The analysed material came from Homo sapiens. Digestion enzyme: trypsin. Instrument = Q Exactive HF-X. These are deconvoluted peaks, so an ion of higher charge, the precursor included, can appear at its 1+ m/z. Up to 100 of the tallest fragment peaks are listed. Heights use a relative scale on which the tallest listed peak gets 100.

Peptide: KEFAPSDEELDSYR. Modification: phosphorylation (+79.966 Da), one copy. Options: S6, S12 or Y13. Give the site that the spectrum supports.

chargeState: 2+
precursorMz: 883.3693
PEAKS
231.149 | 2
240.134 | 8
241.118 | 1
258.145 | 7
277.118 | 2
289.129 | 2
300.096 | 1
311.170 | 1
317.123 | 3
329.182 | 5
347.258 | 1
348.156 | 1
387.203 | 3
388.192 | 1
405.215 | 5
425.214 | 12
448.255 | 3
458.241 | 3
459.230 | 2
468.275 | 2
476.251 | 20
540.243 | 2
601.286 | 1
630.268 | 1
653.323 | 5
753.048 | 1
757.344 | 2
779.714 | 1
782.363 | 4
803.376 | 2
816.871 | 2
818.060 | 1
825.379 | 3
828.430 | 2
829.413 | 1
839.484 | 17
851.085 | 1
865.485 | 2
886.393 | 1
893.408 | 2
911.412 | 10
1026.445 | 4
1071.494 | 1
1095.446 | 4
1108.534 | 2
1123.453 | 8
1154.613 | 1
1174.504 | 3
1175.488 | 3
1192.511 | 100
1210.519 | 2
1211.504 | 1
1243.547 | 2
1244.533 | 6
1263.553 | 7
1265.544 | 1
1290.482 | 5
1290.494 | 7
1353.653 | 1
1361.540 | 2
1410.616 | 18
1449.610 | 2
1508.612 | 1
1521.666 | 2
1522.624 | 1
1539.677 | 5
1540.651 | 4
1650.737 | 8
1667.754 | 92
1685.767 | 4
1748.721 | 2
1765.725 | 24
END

The modification sits at S6, so the peptide is KEFAPS(ph)DEELDSYR. What is seen for y(3) at 425.214, y(5) at 653.323 and y(7) at 911.412 fits S6 and does not fit S12. On the basis of y(3) at 425.214, y(5) at 653.323 and y(7) at 911.412, the site that fits is S6, not Y13.

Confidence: 99%
Labelled peaks: 240.13 b(2)-H2O, 241.12 b(2)-NH3, 258.15 b(2), 277.12 internal-EF, 348.16 internal-EFA, 387.20 b(3)-H2O, 388.19 b(3)-NH3, 405.22 b(3), 425.21 y(3), 448.26 a(4), 458.24 b(4)-H2O, 459.23 b(4)-NH3, 476.25 b(4), 540.24 y(4), 653.32 y(5), 757.34 b(7)-H3PO4, 782.36 y(6), 886.39 b(8)-H3PO4, 893.41 y(7)-H2O, 911.41 y(7), 1026.45 y(8), 1192.51 y(10)-H3PO4, 1243.55 b(11)-H3PO4, 1263.55 y(11)-H3PO4, 1290.49 y(10), 1361.54 y(11), 1410.62 y(12)-H3PO4, 1508.61 y(12), 1539.68 y(13)-H3PO4, 1765.73 precursor